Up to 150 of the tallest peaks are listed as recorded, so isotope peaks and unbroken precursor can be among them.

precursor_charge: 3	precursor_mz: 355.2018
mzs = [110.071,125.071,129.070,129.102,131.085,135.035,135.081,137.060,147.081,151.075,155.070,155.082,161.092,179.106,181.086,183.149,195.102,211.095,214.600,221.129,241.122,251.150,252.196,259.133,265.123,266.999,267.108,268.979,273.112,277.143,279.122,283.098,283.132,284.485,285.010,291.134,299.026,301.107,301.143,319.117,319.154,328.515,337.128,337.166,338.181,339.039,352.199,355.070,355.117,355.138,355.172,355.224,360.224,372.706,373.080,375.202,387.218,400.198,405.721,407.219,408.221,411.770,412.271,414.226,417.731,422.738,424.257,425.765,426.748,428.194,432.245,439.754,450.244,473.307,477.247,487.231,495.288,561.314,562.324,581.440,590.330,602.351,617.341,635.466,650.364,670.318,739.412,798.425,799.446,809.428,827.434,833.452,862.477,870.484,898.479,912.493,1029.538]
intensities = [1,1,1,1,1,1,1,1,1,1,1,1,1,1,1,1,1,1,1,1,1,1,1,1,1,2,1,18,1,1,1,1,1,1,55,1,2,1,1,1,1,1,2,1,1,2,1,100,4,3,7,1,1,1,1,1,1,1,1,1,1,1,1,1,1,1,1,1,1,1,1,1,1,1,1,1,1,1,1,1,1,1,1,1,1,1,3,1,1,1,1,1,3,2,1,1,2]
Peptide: NPLHELKAAA (prob. 90%)
Modified residues: none; Calculated mass: 1062.5822 Da; Mass error: +1.3 ppm; Cleavages seen: 6 of 9; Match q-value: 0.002; Protein: Zinc transporter ZIP6 (SLC39A6, Q13433); Location: 19-28; Protein's organism: Homo sapiens; Order not shown by the fragments: N1-P2, K7-A8
Fragment matches: 110.07 [Imm-H], 161.09 [y(2)], 360.22 [y(4)], 426.75 [y(8)++], 473.31 [y(5)], 602.35 [y(6)], 739.41 [y(7)]

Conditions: The origin of the sample is Homo sapiens. Recorded for this sample: material: primary tumor tissue (large intestine); clinical group: mucinous adenocarcinoma; extract: HLA class I peptides (W6/32 immunoprecipitation). Protease treatment was omitted before the peptides were measured. Spectra were acquired on Orbitrap Ascend.